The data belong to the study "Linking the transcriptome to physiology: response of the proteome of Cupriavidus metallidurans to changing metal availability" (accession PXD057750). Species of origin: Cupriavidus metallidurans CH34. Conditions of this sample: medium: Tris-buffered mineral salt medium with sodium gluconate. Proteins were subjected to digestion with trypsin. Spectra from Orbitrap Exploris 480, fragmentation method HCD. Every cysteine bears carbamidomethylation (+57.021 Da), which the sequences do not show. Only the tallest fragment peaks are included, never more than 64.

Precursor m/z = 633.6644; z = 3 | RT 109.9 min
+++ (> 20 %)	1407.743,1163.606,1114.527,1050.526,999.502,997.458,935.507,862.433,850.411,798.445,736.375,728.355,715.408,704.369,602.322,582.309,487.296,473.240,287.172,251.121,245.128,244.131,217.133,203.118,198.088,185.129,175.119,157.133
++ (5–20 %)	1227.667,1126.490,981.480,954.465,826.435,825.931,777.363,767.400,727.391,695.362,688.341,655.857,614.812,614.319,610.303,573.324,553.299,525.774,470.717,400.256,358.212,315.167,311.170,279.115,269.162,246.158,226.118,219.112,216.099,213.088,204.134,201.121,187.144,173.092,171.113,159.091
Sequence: LASGVPFLDHM[Oxidation]LDQIAR
Confidence: 99%
Runners-up: none in contention
Bond coverage: 11 of 16 | Protein match: Imidazoleglycerol-phosphate dehydratase (hisB, Q1LIA8) | Position in protein: 29-45 | Order not fixed by the main ion series: L1-A2, S3-V5, P6-F7, Q14-I15
Annotated peaks:
736.38  y12++
157.13  a2+
704.37  y12-CH4SO++
487.30  y4+
185.13  b2+
175.12  y1+
935.51  y8-CH4SO+
1050.53  y9-CH4SO+
473.24  int. PFLD
798.45  y7-CH4SO+
1407.74  y12-CH4SO+
602.32  y5+
1114.53  y9+
582.31  y10-CH4SO++
862.43  y7+
244.13  int. SGV
715.41  y6+
198.09  int. ASG-H2O
999.50  y8+
358.21  y6++
246.16  y2+
311.17  b4-H2O+
981.48  y8-H2O+
315.17  int. ASGV
226.12  int. SGV-H2O
614.32  y10++
216.10  int. ASG